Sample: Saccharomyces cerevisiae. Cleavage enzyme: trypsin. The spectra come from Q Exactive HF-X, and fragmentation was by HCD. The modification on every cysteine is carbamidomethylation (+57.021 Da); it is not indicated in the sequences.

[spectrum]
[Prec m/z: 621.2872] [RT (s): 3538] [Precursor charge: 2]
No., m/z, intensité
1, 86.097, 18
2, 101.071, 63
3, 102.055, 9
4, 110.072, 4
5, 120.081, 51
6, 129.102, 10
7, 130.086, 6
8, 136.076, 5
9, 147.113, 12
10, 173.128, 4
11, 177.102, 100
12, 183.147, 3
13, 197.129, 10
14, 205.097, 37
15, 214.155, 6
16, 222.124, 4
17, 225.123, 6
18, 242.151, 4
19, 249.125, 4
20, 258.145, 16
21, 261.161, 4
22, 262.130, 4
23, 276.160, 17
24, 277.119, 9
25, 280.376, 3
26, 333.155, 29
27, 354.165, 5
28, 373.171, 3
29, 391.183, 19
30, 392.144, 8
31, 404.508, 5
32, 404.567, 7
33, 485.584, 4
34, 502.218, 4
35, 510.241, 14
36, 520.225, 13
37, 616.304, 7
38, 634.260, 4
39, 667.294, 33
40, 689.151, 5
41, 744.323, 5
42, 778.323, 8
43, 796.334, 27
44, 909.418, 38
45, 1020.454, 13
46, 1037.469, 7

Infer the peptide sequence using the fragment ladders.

The neutral mass of the precursor (m/z 621.2872, 2+) is 1240.560 Da.

y series, read from the C-terminus, starting from water plus a proton (19.018):
y1 147.113: +128.095 = K
y3 391.183: +244.070 = possibly D + E, or M(+15.99) + P
y4 520.225: +129.042 = E
y5 667.294: +147.069 = F
y6 796.334: +129.040 = E
y7 909.418: +113.084 = L/I
y8 1037.469: +128.051 = Q
Step from the last y ion to MH+: 204.10 = possibly F + G

The b ions, taken from the N-terminus, build up from a proton (1.007):
b2 205.097: +204.090 = possibly F + G
b3 333.155: +128.058 = Q

What the steps support is [204.090 Da]QLEFE[244.070 Da]K; they leave the rest open. Read L as L or I.

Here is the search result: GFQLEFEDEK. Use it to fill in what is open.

Gap 204.090 -> GF (204.090)
Gap 244.070 -> DE (244.070)
The whole peptide comes to 1240.561 Da, against 1240.560 measured.

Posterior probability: 99%
What each peak is:
86.097  L/I immonium
101.071  Q immonium
102.055  E immonium
120.081  F immonium
129.102  y1-H2O
130.086  y1-NH3
147.113  y1
177.102  a2
205.097  b2
214.155  internal QL-CO
242.151  internal QL
249.125  internal EF-CO
258.145  y2-H2O
277.119  internal EF
333.155  b3
373.171  y3-H2O
391.183  y3
392.144  internal FED
502.218  y4-H2O
510.241  y8-H2O(2+)
520.225  y4
667.294  y5
778.323  y6-H2O
796.334  y6
909.418  y7
1020.454  y8-NH3
1037.469  y8